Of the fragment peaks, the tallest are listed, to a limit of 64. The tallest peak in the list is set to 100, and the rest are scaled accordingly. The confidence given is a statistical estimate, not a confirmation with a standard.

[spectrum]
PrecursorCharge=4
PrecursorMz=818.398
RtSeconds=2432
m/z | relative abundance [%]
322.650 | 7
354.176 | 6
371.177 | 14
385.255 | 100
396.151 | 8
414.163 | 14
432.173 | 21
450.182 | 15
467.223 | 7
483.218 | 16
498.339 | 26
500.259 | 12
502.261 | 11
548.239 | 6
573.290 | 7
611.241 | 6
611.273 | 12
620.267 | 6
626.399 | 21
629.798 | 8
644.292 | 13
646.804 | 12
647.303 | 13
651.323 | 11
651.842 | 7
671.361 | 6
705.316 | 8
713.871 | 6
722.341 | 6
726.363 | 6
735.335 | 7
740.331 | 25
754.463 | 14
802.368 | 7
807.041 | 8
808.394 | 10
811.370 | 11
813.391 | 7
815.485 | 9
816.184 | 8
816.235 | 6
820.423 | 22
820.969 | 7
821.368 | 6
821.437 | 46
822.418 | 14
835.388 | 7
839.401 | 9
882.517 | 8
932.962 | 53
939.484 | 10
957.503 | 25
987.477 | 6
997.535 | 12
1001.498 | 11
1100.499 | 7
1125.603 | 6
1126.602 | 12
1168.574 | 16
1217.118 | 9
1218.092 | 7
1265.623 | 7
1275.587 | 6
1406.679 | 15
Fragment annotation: 385.255 [y3]; 498.339 [y4]; 626.399 [y5]; 754.463 [y6]; 882.517 [y7]; 997.535 [y8]; 1125.603 [y9]; 932.962 [y15++]; 1168.574 [y20++]; 1217.118 [y21++]; 1265.623 [y22++]; 450.182 [b5]; 644.292 [b7]; 1406.679 [b15]; 432.173 [b5-H2O]; 1275.587 [b14-H2O]; 354.176 [int PQQ]; 483.218 [int PQQE]
Proposed peptide: STSSSPPPPPPSSSLPQQEQEQDQQQLPLR
Match probability: 0.90
Other possibilities: n/a
Modifications: none
Explained intensity: 43%
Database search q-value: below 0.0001
Measured neutral mass: 3269.563 Da
Residues whose order the peaks leave open: S1-S5, P11-L15, P16-E21, P28-R30

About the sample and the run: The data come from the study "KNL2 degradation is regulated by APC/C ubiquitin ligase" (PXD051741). The origin of the sample is Arabidopsis thaliana. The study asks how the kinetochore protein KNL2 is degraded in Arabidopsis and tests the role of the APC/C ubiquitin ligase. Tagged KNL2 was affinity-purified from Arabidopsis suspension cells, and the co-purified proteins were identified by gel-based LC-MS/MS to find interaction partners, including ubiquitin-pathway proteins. Sample details: extract: IgG bead affinity purification, in-gel tryptic digest. The protein sample was treated with trypsin for digestion. The spectra were recorded on maXis.